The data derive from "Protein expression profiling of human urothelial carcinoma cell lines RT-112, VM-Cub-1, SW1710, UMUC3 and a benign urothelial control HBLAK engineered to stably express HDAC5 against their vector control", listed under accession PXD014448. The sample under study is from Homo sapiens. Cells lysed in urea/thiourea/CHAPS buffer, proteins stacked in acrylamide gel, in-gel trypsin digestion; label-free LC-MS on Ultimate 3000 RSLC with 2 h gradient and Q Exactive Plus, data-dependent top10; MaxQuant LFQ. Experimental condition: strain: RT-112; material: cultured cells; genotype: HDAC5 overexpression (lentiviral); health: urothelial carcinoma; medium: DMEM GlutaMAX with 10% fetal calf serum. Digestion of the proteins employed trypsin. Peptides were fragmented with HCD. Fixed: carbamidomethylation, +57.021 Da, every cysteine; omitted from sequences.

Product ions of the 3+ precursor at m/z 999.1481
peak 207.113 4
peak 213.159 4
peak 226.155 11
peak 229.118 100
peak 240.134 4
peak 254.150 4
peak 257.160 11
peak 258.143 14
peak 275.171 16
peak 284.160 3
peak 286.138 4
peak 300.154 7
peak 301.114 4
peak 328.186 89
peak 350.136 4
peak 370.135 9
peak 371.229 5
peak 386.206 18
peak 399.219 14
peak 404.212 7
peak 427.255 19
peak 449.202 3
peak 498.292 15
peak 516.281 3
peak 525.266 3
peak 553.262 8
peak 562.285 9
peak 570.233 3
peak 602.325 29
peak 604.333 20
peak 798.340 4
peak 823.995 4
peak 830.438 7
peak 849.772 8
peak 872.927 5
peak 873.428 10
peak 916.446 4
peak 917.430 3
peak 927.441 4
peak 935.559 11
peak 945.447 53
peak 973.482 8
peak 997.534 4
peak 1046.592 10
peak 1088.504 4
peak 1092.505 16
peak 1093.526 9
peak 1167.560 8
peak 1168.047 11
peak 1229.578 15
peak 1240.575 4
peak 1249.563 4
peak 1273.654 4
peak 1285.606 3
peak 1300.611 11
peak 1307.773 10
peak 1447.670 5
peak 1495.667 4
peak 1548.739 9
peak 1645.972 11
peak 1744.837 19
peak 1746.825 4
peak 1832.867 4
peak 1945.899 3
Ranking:
* DLVVAYGTTENSPVTFAHFPEDTVEQK selected as M+1 (fair, 75%)
* DLVVAYGTTEN(deam)SPVTFAHFPEDTVEQK (speculative, 5%)
The 1 Da shift has two readings: isotope or deamidation.
Matched peaks (first sequence):
  275.171 y_2
  404.212 y_3
  604.333 y_5
  945.447 y_8
  1092.505 y_9
  1229.578 y_10
  1300.611 y_11
  1447.670 y_12
  1548.739 y_13
  1744.837 y_15
  872.927 y_15^2
  916.446 y_16^2
  1945.899 y_17
  973.482 y_17^2
  1088.504 y_19^2
  1167.560 y_21^2
  229.118 b_2
  328.186 b_3
  427.255 b_4
  498.292 b_5
  257.160 y_2-H2O
  258.143 y_2-NH3
  386.206 y_3-H2O
  927.441 y_8-H2O
  1240.575 y_22-NH3^2
  213.159 int LV
  284.160 int SPV
  516.281 int PVTFA
  873.428 y_15^2 iso1